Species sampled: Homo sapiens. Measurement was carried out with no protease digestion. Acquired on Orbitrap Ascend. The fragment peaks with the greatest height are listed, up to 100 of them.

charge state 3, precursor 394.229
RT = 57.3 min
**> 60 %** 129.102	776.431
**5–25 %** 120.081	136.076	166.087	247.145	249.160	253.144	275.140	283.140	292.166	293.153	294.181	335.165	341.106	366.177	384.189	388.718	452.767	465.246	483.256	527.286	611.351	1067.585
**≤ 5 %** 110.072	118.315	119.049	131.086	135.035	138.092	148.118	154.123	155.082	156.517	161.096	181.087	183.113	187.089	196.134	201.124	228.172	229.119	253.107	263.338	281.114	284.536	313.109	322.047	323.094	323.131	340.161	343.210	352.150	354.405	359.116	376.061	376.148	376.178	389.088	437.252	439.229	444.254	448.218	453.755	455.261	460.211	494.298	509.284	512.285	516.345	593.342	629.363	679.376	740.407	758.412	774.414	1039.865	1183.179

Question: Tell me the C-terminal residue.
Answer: F (phenylalanine).

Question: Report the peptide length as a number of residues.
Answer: Residue count: 10.

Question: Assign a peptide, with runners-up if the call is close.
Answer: IYKPGQTVKF
Assignment confidence: 99%

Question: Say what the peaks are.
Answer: 120.081 = immonium F, 136.076 = immonium Y, 166.087 = y(1)+, 249.160 = a(2)+, 283.140 = internal PGQ, 294.181 = y(2)+, 384.189 = internal PGQT, 388.718 = y(7)++, 444.254 = b(8)++, 452.767 = y(8)++, 483.256 = internal PGQTV, 494.298 = y(4)+, 611.351 = internal PGQTVK, 679.376 = y(6)+, 776.431 = y(7)+, 1067.585 = y(9)+